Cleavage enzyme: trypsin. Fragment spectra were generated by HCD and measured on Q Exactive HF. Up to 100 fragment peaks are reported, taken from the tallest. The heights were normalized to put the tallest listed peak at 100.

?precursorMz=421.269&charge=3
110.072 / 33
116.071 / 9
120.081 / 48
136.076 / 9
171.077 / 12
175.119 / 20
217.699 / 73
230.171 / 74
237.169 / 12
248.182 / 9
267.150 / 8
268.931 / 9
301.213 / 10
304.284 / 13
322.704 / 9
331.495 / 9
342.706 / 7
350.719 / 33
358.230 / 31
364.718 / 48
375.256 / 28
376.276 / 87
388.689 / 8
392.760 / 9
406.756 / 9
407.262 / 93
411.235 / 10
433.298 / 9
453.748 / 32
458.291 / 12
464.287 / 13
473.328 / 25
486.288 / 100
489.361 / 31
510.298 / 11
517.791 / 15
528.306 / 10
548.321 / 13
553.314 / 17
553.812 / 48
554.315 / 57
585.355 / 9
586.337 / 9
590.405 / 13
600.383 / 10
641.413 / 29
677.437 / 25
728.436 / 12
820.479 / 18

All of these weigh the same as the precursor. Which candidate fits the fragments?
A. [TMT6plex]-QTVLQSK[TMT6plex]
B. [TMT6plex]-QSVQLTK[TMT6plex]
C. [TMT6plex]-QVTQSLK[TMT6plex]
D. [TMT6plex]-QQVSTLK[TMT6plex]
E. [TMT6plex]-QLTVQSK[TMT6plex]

Select D ([TMT6plex]-QQVSTLK[TMT6plex]). For the b and y ions, the match counts are 2 for A, 3 for B, 3 for C, 7 for D and 2 for E.

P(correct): 99%
Annotated peaks: 230.171 (tag ion), 358.230 (b1), 376.276 (y1), 458.291 (a2), 486.288 (b2), 489.361 (y2), 585.355 (b3), 590.405 (y3), 677.437 (y4)